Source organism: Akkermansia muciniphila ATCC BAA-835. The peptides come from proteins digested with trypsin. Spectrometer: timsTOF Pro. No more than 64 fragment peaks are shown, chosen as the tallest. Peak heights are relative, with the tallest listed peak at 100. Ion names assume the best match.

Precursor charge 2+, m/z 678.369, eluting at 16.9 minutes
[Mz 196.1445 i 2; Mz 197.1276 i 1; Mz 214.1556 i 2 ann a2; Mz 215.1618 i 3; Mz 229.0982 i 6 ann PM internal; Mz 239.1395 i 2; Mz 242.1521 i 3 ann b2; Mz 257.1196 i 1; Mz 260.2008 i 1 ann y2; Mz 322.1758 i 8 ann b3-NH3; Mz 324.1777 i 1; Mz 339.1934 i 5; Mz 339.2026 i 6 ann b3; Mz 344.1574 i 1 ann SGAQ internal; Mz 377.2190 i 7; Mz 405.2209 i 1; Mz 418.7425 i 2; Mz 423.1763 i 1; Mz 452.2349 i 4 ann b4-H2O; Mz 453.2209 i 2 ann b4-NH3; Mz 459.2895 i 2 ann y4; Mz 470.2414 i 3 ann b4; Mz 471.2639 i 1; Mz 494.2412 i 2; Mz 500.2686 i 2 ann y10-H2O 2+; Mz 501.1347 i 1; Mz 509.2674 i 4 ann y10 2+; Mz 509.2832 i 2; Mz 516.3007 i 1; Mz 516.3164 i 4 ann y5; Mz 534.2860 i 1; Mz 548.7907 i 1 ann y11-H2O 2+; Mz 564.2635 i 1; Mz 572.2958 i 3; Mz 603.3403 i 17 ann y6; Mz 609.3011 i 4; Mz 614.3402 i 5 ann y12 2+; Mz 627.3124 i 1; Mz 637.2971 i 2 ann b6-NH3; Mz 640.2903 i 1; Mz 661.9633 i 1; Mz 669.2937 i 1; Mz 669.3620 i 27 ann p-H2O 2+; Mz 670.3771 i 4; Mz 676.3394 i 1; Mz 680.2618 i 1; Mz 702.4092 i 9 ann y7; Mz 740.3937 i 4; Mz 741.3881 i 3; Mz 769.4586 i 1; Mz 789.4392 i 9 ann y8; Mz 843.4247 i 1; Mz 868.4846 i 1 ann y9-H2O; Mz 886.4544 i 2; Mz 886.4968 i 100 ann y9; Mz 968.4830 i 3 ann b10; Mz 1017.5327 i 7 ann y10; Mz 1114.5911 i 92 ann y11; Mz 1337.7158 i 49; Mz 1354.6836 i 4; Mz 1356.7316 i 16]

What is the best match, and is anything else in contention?
QLPMPSVSGAQIK (confident, 99%)